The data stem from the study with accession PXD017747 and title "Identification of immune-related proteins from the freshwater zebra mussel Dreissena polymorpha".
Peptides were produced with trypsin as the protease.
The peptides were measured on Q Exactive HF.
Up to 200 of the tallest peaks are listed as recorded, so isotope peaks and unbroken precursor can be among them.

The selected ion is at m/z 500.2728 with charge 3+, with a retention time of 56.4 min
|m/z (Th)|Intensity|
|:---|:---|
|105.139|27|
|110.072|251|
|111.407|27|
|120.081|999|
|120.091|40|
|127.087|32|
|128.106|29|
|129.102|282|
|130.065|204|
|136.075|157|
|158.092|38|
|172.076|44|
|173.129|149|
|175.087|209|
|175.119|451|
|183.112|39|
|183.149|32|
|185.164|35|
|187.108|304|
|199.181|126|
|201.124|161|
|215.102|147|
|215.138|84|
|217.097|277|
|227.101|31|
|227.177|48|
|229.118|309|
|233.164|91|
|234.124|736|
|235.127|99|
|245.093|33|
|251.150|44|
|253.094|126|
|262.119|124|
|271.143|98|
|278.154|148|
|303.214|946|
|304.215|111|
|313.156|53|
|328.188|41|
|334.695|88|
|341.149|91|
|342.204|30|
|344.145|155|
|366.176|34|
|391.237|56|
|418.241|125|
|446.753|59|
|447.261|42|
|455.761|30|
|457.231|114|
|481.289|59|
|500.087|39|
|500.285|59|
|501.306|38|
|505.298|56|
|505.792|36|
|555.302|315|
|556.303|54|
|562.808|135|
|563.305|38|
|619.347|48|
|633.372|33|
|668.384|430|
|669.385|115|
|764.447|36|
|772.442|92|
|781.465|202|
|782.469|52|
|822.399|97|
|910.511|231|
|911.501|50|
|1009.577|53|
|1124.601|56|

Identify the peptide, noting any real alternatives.
  NFLDVEILHDKR, confident, 99%

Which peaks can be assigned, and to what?
imm F (120.081); y2+ (303.214); a2+ (234.124); y1+ (175.119); y5+ (668.384); y4+ (555.302); internal-LD (229.118); internal-DV-CO (187.108); imm H (110.072); y7+ (910.511); y6+ (781.465); internal-LD-CO (201.124); internal-DVE (344.145); y4++ (278.154); internal-DV (215.102); y9++ (562.808); internal-IL-CO (199.181); internal-HD (253.094); y3+ (418.241); b2+ (262.119); y5+ isotope (669.385); internal-LDVE (457.231); y2+ isotope (304.215); a2+ isotope (235.127); y5++ (334.695); y7-H2O++ (446.753); y9+ (1124.601); y8++ (505.298); y6++ (391.237); y4+ isotope (556.303); y8+ (1009.577); y6+ isotope (782.469); y10++ (619.347); internal-IL (227.177); internal-LH (251.150); internal-LDV (328.188); y9++ isotope (563.305); y1-NH3+ (158.092); y6-NH3+ (764.447); internal-LHD (366.176); b2-NH3+ (245.093); y7++ (455.761); internal-VEI (342.204)

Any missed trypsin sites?
1, on the C-terminal side of K11.

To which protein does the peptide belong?
Uncharacterized protein (DPMN_034382, A0A9D4M7G5), residues 61 to 72.